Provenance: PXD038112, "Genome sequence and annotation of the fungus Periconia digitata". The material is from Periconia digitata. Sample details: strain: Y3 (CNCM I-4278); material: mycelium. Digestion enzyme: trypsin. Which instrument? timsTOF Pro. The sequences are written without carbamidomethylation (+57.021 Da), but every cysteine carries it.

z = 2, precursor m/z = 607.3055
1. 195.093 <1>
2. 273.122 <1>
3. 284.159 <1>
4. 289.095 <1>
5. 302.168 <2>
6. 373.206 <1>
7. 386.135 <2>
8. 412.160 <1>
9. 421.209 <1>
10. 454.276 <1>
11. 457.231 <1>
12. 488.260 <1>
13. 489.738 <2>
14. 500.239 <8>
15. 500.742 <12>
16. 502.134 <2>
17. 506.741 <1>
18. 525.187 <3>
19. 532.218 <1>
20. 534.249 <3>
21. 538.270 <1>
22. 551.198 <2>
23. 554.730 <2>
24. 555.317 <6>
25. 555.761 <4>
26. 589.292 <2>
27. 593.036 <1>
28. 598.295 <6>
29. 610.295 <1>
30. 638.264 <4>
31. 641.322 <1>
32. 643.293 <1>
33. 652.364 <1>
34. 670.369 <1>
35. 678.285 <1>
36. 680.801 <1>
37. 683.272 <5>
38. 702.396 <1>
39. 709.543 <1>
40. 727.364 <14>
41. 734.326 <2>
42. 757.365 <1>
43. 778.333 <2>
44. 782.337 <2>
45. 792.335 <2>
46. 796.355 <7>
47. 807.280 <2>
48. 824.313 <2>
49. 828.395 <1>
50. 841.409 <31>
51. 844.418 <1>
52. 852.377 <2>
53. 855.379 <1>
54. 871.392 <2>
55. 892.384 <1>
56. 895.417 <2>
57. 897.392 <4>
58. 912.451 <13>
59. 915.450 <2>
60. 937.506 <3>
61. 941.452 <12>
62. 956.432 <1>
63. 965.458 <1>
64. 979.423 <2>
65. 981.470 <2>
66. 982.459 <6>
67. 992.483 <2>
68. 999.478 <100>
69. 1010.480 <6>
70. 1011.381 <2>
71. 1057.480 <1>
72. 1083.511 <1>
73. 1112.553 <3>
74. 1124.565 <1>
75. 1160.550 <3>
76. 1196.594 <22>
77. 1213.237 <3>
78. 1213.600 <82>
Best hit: TISANGDTHIGK, 0.99
Share of listed intensity explained: 67%; Cleavages seen: 10 of 11; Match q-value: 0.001; Source protein: Heat shock protein 60 (PDIGIT_LOCUS6736, A0A9W4UG47); Species: Periconia digitata; Neutral mass: 1212.596 Da; Specificity: one end was not made by the enzyme; Order not fixed by the main ion series: G6-D7
Peaks accounted for: b_3-H2O = 284.159, b_3 = 302.168, b_4 = 373.206, y_8²⁺ = 421.209, y_4 = 454.276, y_10²⁺ = 500.239, b_11²⁺ = 534.249, y_5 = 555.317, precursor-H2O²⁺ = 598.295, y_7 = 727.364, y_8 = 841.409, y_9-NH3 = 895.417, b_9 = 897.392, y_9 = 912.451, y_10-H2O = 981.470, y_10-NH3 = 982.459, b_10-H2O = 992.483, y_10 = 999.478, b_10 = 1010.480, y_11 = 1112.553, precursor = 1213.600